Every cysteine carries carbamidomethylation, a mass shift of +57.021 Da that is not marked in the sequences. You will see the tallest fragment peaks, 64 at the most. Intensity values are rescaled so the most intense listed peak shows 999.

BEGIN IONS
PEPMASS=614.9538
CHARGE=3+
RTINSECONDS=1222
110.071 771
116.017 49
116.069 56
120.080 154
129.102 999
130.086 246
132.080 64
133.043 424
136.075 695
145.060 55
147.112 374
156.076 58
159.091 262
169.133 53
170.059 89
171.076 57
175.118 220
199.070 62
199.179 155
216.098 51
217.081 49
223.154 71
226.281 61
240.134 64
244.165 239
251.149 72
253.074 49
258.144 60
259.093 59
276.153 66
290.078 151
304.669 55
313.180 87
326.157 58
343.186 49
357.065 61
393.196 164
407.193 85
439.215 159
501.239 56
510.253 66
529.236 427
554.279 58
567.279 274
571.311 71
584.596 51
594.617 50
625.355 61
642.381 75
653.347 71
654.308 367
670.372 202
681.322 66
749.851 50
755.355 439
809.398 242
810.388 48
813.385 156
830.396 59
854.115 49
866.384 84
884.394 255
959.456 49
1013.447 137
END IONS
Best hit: (carb)-WRKGVCEETSGAYEK
Conf.: fair, 70%
Alternatives: WRK(carb)GVCEETSGAYEK - speculative, 30%
From protein: Protein AMBP (AMBP, P02760)
Protein positions: 86-100
Observed mass: 1841.840 Da
Peak assignments, assuming the first: y1 at 147.112; y2 at 276.153; y3 at 439.215; y4 at 510.253; y5 at 567.279; y6 at 654.308; y7 at 755.355; y8 at 884.394; y9 at 1013.447; b4 at 571.311; b5 at 670.372; b6 at 830.396; b7 at 959.456; y1-H2O at 129.102; y1-NH3 at 130.086; y2-H2O at 258.144; y8-H2O at 866.384; b4-NH3 at 554.279; b5-NH3 at 653.347; b6-NH3 at 813.385; b6-NH3++ at 407.193; a5 at 642.381; int. SG at 145.060; int. SGA at 216.098; int. EE at 259.093; int. CE at 290.078; imm C(cam) at 133.043; imm Y at 136.075; imm W at 159.091

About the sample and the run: organism=Homo sapiens. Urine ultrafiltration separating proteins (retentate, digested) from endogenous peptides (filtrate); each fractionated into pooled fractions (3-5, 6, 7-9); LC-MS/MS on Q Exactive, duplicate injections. Recorded for this sample: material: urine; clinical group: healthy; extract: protein fraction (ultrafiltration retentate, digested); fraction: fraction 7-9; method: LC-MS/MS, Q Exactive. Precursors were fragmented using HCD.